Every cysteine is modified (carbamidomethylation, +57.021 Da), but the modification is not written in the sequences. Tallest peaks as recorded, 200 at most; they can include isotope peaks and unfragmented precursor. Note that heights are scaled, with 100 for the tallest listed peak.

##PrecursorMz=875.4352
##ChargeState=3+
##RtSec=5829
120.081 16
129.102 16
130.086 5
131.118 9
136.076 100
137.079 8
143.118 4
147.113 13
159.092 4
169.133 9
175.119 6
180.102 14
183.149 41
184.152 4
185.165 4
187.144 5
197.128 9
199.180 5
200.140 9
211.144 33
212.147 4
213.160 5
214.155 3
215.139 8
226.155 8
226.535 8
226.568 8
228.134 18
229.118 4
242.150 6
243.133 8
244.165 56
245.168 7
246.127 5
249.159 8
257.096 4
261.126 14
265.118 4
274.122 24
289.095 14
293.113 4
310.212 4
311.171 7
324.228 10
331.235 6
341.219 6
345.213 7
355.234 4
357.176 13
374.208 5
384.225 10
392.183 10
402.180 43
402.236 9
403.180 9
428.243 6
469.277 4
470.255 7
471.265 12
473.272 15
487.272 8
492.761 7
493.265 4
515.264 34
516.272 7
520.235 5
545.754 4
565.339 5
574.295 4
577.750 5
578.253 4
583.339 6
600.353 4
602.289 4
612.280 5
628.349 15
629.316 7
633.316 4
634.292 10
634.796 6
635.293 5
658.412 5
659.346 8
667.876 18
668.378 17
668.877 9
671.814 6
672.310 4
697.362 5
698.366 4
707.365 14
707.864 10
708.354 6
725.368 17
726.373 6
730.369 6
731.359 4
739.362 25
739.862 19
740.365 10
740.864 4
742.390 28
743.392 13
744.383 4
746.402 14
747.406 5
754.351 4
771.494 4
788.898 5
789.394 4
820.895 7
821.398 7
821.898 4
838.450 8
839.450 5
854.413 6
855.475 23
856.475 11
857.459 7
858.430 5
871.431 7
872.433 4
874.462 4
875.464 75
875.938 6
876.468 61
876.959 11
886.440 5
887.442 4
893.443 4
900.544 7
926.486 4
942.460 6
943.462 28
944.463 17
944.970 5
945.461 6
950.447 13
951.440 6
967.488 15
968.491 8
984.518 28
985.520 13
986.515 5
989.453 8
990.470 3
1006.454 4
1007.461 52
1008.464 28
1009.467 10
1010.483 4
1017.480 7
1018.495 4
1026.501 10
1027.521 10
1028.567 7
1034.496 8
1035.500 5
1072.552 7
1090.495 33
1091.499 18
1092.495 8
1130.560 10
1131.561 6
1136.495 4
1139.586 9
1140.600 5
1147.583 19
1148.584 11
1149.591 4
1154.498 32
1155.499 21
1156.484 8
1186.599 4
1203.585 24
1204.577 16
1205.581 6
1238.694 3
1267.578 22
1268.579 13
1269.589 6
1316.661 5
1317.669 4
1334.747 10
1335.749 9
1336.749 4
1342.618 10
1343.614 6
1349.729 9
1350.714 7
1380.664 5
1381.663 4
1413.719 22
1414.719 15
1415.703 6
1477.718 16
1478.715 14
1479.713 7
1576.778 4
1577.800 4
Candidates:
* ICQLLNIEYPIIM[Oxidation]GGM[Oxidation]SWAGTPK: 99%
Modifications: oxidation on M13 and oxidation on M16
Calculated mass: 2623.2848 Da
Precursor mass error: -0.4 ppm
Share of listed intensity explained: 67%
Bond coverage: 19 of 22
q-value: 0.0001
Source protein: Enoyl-(Acyl-carrier-protein) reductase II (Ferpe_0889, H9UBV8)
Position in protein: 9-31
Neutral mass: 2623.284 Da
Stretches of unproven order: I1-C2, G15-S17
Peak assignments: y1-18 129.10, y1-17 130.09, Y immonium 136.08, Y immonium isotope 137.08, y1 147.11, W immonium 159.09, int PI-28 183.15, int PI-28 isotope 184.15, int PI 211.14, int PI isotope 212.15, int QL-28 214.16, int IE-28 215.14, y2-18 226.16, y5-18(2+) 228.13, int QL 242.15, int IE 243.13, y2 244.17, y2 isotope 245.17, a2 246.13, int YP 261.13, int EY-28 265.12, b2 274.12, int CQ 289.10, int EY 293.11, int PII 324.23, int LLN 341.22, y3 345.21, int QLL 355.23, int NIE 357.18, int YPI 374.21, y4-18 384.23, b3 402.18, y4 402.24, b3 isotope 403.18, int QLLN 469.28, int PIIM[Oxidation] 471.27, y5 473.27, a4 487.27, b4 515.26, b4 isotope 516.27, y11-64(2+) 545.75, y11(2+) 577.75, y11(2+) isotope 578.25, a5 600.35, b5 628.35, y12(2+) 634.29, y12(2+) isotope 634.80, y12(2+) 2nd isotope 635.29, y6 659.35, y14-64(2+) 707.37, y14-64(2+) isotope 707.86, b6-17 725.37, b6-17 isotope 726.37, y14(2+) 739.36, y14(2+) isotope 739.86, y14(2+) 2nd isotope 740.37, y14(2+) 3rd isotope 740.86, b6 742.39, b6 isotope 743.39, y15-64(2+) 788.90, y15-64(2+) isotope 789.39, y15(2+) 820.90, y15(2+) isotope 821.40, y15(2+) 2nd isotope 821.90, b7-17 838.45, b7-17 isotope 839.45, b7 855.48, b7 isotope 856.48, y9-64 886.44, y9-64 isotope 887.44, y10-64 943.46, y10-64 isotope 944.46, y10-64 2nd isotope 945.46, y9 950.45, b8-17 967.49, b8-17 isotope 968.49, b8 984.52, b8 isotope 985.52, b8 2nd isotope 986.52, y10-18 989.45, y18-17(2+) 990.47, y10 1007.46, y10 isotope 1008.46, y10 2nd isotope 1009.47, y11-64 1090.50, y11-64 isotope 1091.50, y11-64 2nd isotope 1092.50, b9-17 1130.56, b9-17 isotope 1131.56, y11-18 1136.50, b9 1147.58, b9 isotope 1148.58, b9 2nd isotope 1149.59, y11 1154.50, y11 isotope 1155.50, y12-64 1203.59, y12 1267.58, y12 isotope 1268.58, y12 2nd isotope 1269.59, y13-64 1316.66, y13-64 isotope 1317.67, y13 1380.66, y13 isotope 1381.66, y14-64 1413.72, y14-64 isotope 1414.72, y14 1477.72, y14 isotope 1478.72, y14 2nd isotope 1479.71, y15-64 1576.78

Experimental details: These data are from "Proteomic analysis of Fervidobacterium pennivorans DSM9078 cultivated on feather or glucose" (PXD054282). Sample organism: Fervidobacterium pennivorans DSM 9078. The protease here was trypsin. Acquired on Orbitrap Exploris 480.